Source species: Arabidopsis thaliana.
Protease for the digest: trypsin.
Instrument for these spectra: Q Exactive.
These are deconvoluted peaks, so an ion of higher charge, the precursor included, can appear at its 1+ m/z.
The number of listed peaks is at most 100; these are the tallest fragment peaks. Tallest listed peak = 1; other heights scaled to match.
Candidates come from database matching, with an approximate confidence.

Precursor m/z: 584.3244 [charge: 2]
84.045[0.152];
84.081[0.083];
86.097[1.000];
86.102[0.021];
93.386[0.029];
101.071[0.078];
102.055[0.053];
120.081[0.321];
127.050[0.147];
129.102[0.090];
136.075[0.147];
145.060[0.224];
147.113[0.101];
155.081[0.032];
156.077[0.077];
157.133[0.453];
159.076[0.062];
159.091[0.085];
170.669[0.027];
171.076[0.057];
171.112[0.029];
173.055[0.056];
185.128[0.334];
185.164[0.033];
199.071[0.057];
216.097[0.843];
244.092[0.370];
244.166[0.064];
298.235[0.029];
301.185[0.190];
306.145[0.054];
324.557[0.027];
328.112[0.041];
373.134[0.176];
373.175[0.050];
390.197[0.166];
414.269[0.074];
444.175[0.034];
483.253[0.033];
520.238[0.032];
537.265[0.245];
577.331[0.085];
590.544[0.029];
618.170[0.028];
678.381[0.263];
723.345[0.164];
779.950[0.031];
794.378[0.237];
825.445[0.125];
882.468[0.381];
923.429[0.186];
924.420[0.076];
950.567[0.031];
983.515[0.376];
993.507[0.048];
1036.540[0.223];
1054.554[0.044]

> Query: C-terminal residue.
K, lysine.

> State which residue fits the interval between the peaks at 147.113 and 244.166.
For a gap of 97.053, the match is proline (P), with residue mass 97.053.

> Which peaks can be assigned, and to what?
147.113 [y1] | 244.166 [y2] | 301.185 [y3] | 414.269 [y4] | 577.331 [y5] | 678.381 [y6] | 825.445 [y7] | 882.468 [y8] | 983.515 [y9] | 1054.554 [y10] | 185.128 [b2] | 129.102 [y1-H2O] | 483.253 [y9-H2O++] | 1036.540 [y10-H2O] | 157.133 [a2] | 155.081 [internal GP] | 159.076 [internal TG] | 171.112 [internal LG] | 306.145 [internal TGF] | 84.081 [imm K-NH3] | 86.097 [imm L/I] | 120.081 [imm F] | 136.075 [imm Y]

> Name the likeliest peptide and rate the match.
LATGFTYLGPK, probability 99%